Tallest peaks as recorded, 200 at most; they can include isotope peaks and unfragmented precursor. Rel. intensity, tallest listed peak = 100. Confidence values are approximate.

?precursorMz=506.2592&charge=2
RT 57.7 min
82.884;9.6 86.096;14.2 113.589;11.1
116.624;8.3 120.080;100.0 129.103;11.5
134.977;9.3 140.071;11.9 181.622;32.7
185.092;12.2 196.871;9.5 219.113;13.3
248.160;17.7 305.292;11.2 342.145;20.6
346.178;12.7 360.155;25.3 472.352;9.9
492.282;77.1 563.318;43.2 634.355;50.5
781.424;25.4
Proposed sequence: ETFAAPFTK (0.99)
Theoretical neutral mass: 1010.5073 Da; Precursor mass error: -3.4 ppm; Explained intensity: 70%; Residues the ladder does not order: E1-T2, P6-F7, T8-K9
Identified fragments: y2+ 248.160, y4+ 492.282, y5+ 563.318, y6+ 634.355, y7+ 781.424, y1-H2O+ 129.103, b3-H2O+ 360.155, int(FA) 219.113, int(PFT) 346.178, imm(F) 120.080

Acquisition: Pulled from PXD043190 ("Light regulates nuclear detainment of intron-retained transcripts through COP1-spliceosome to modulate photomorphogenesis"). Organism of origin: Arabidopsis thaliana. Sample conditions: genotype: DCS2 overexpression (YFP tag); treatment: immunoprecipitation bait DCS2 (YFP tag). Protein cleavage by trypsin. The peptide ions were fragmented by HCD; the mass spectrometer was Orbitrap Fusion.